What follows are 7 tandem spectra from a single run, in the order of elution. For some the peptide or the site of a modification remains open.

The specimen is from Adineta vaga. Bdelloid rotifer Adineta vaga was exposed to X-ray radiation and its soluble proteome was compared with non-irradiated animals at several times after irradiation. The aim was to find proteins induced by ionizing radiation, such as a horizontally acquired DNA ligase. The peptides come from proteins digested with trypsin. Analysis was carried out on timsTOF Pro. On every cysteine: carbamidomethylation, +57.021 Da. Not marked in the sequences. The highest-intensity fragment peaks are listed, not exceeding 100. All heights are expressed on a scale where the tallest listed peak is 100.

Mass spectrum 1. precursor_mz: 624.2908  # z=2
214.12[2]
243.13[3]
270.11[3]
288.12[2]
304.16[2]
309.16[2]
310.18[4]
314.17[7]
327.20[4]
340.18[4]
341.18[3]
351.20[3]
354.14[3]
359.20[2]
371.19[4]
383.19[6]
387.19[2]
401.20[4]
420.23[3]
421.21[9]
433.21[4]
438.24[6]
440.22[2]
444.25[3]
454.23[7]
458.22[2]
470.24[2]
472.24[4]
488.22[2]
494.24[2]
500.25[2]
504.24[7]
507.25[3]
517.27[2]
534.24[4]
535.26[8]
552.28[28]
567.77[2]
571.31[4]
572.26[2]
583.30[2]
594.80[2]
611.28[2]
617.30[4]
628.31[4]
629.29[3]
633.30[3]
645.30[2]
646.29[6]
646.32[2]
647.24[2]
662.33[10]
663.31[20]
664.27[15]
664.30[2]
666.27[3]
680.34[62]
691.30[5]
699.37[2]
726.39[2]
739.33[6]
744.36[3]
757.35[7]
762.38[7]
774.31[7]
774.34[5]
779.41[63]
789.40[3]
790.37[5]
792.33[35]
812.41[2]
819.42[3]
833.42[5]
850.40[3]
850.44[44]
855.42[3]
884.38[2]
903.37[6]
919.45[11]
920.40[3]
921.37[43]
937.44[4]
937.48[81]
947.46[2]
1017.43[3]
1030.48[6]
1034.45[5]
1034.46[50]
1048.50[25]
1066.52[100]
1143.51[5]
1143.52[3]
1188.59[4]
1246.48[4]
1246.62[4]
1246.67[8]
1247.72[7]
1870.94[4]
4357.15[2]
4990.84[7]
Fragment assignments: 304.16 y2; 433.21 y3; 504.24 y4; 664.27 y5; 792.33 y6; 921.37 y7; 1034.46 y8; 214.12 b2; 327.20 b3; 647.24 y5-NH3; 903.37 y7-H2O; 1017.43 y8-NH3; 310.18 b3-NH3; 438.24 b4-H2O
Plausible peptides: {"NVLEQCAEER": "99%"}
Elemental formula: C49H82N16O20S; Precursor mass error: +4.7 ppm; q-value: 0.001; Precursor neutral mass: 1246.567 Da

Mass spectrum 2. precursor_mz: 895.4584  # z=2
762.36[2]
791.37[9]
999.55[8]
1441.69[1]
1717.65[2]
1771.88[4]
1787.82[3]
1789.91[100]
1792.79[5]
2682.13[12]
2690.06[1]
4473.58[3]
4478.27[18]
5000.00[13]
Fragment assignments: 999.55 y10; 791.37 b8; 1441.69 b15; 1789.91 parent
Plausible peptides: {"KFGNAASDPPGINTATTK": "60%"}
Precursor neutral mass: 1788.902 Da

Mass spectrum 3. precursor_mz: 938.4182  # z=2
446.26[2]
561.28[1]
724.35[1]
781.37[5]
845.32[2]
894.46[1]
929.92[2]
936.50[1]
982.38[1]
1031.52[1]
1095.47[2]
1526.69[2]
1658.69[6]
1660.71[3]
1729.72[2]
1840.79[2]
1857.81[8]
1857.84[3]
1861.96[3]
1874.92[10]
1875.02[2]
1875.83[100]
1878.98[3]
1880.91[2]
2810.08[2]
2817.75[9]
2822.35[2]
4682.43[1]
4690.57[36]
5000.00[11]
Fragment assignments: 446.26 y4; 561.28 y5; 724.35 y6; 781.37 y7; 894.46 y8; 1031.52 y9; 1526.69 y13; 845.32 b6; 982.38 b7; 1095.47 b8; 1658.69 b13; 1729.72 b14; 1875.83 parent
Plausible peptides: {"WYENHDHIGYDLDAK": "90%"}
Elemental formula: C85H114N22O27; Precursor mass error: -0.3 ppm; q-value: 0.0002; Precursor neutral mass: 1874.822 Da

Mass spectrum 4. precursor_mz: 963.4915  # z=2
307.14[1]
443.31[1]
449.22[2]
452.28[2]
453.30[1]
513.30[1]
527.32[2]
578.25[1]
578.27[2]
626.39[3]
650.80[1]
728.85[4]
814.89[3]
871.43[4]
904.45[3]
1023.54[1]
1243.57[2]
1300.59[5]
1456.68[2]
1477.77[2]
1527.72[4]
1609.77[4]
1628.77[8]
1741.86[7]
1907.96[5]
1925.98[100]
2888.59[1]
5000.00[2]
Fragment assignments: 307.14 y2; 449.22 y4; 578.27 y5; 904.45 y8; 1243.57 y11; 1300.59 y12; 650.80 y12++; 1456.68 y14; 728.85 y14++; 1527.72 y15; 1628.77 y16; 814.89 y16++; 1741.86 y17; 871.43 y17++; 527.32 b6; 626.39 b7; 1477.77 b15; 452.28 b5-H2O; 1925.98 parent
Plausible peptides: {"LAITAGVGSDHVNLEAACK": "99%"}
Elemental formula: C81H136N24O28S; Precursor mass error: +0.4 ppm; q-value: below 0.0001; Precursor neutral mass: 1924.968 Da

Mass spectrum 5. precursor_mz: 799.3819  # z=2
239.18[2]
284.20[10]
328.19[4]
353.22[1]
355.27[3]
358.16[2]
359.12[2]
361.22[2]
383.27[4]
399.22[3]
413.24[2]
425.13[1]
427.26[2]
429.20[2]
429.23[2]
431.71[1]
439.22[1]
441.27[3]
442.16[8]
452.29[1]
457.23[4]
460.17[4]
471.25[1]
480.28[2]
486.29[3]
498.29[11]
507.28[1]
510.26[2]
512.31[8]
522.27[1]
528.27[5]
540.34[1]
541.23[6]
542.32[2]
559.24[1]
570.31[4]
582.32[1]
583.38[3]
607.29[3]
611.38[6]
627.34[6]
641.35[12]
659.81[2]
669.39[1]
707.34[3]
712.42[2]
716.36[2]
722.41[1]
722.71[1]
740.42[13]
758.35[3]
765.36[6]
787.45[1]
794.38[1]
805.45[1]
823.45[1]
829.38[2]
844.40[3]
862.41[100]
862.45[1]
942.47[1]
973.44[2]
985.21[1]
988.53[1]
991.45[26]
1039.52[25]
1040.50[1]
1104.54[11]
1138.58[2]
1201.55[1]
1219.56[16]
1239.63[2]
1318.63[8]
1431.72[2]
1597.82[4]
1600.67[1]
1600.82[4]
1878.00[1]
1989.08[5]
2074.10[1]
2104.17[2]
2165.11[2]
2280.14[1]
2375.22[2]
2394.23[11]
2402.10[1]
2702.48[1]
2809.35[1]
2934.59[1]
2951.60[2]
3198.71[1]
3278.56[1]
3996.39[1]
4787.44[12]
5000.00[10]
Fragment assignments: 758.35 y6; 829.38 y7; 942.47 y8; 1039.52 y9; 1138.58 y10; 1239.63 y11; 359.12 b3; 460.17 b4; 559.24 b5; 442.16 b4-H2O; 541.23 b5-H2O; 1219.56 b11-H2O
Plausible peptides: {"NDETVPLASFYDAR": "90%"}
Elemental formula: C70H104N18O25; Precursor mass error: +4.5 ppm; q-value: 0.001; Precursor neutral mass: 1596.749 Da

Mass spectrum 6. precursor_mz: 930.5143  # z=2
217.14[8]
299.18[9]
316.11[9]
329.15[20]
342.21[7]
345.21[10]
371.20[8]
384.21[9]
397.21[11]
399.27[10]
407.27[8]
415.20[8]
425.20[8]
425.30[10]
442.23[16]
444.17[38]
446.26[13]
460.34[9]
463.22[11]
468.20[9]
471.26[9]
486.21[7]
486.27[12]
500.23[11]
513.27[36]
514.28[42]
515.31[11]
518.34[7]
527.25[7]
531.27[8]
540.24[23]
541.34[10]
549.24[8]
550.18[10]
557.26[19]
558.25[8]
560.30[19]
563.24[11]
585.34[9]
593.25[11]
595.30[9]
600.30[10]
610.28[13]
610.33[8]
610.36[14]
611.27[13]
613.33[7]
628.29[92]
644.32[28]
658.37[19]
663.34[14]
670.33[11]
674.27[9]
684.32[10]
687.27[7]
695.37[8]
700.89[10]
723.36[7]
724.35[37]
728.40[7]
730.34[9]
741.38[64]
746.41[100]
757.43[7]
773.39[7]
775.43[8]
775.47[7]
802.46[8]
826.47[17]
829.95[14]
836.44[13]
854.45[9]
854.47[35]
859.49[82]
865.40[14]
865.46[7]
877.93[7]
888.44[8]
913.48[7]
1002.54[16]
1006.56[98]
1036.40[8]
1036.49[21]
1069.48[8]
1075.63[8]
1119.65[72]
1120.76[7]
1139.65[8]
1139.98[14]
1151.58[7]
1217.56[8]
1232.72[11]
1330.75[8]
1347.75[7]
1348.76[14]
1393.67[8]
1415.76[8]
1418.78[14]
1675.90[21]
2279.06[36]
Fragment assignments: 345.21 y3; 446.26 y4; 560.30 y5; 746.41 y7; 859.49 y8; 1006.56 y9; 1119.65 y10; 1232.72 y11; 1347.75 y12; 1418.78 y13; 1675.90 y15; 442.23 b4; 513.27 b5; 628.29 b6; 741.38 b7; 854.47 b8; 728.40 y7-H2O; 1330.75 y12-NH3; 700.89 y13-H2O++; 829.95 y15-NH3++; 425.20 b4-NH3; 610.28 b6-H2O; 611.27 b6-NH3; 723.36 b7-H2O; 724.35 b7-NH3; 836.44 b8-H2O; 600.30 a6; 826.47 a8; 316.11 int(EAD); 329.15 int(QEA); 444.17 int(QEAD)
Plausible peptides: {"AIQEADLIFISVNTPTK": "99%"}
Elemental formula: C84H138N20O27; Precursor mass error: +5.4 ppm; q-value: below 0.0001; Precursor neutral mass: 1859.014 Da

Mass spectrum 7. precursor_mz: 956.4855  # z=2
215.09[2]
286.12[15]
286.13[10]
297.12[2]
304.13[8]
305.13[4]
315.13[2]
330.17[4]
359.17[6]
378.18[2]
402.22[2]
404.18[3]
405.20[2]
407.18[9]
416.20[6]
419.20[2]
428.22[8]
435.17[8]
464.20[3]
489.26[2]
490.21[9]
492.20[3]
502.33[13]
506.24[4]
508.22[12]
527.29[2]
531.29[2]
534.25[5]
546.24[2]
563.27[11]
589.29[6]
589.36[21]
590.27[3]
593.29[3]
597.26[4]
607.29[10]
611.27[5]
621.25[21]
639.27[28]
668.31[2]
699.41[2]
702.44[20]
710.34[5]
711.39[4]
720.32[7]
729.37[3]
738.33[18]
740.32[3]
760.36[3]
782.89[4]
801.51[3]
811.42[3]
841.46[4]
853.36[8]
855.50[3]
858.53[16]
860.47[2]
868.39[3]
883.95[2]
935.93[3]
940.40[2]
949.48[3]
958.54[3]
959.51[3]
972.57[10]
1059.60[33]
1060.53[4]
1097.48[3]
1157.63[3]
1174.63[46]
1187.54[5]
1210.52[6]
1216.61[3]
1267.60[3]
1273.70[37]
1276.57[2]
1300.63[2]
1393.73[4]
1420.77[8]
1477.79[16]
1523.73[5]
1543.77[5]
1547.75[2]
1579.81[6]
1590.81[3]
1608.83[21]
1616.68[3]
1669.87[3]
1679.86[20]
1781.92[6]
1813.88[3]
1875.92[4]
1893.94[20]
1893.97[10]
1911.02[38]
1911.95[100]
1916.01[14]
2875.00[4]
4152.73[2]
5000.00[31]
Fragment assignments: 502.33 y4; 589.36 y5; 702.44 y6; 801.51 y7; 858.53 y8; 972.57 y9; 1059.60 y10; 1174.63 y11; 1273.70 y12; 1420.77 y13; 1477.79 y14; 1608.83 y15; 1679.86 y16; 304.13 b3; 435.17 b4; 492.20 b5; 639.27 b6; 738.33 b7; 853.36 b8; 940.40 b9; 1210.52 b12; 1590.81 y15-H2O; 215.09 b2-H2O; 286.12 b3-H2O; 621.25 b6-H2O; 720.32 b7-H2O; 407.18 a4; 464.20 a5; 611.27 a6; 710.34 a7; 1911.95 parent
Plausible peptides: {"MTAMGFVDSNGVLSELIK": "99%"}
Elemental formula: C83H138N20O27S2; Precursor mass error: +4.3 ppm; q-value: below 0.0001; Precursor neutral mass: 1910.956 Da